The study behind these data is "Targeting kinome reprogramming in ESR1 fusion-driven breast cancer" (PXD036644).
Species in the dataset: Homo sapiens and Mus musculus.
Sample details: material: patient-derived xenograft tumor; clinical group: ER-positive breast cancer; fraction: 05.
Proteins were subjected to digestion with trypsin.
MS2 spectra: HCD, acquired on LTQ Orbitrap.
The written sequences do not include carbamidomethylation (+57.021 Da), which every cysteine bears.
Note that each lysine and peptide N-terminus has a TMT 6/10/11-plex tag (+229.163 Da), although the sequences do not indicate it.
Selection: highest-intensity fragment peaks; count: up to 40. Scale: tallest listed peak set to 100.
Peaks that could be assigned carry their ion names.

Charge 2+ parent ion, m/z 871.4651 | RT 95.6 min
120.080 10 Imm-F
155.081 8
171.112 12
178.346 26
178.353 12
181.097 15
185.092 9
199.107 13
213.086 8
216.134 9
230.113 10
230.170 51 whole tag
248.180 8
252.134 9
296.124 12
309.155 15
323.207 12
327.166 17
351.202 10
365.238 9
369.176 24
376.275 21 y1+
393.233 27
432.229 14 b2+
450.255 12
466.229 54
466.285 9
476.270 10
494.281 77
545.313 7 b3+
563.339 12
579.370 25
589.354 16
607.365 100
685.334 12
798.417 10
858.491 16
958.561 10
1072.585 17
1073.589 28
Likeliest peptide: SDLVEEFWMK
Confidence: 0.90
Modified residues: only the fixed ones
Intensity explained: 13%
Backbone bonds with an ion: 3 of 9
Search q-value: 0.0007
Residues whose order the peaks leave open: S1-D2, V4-M9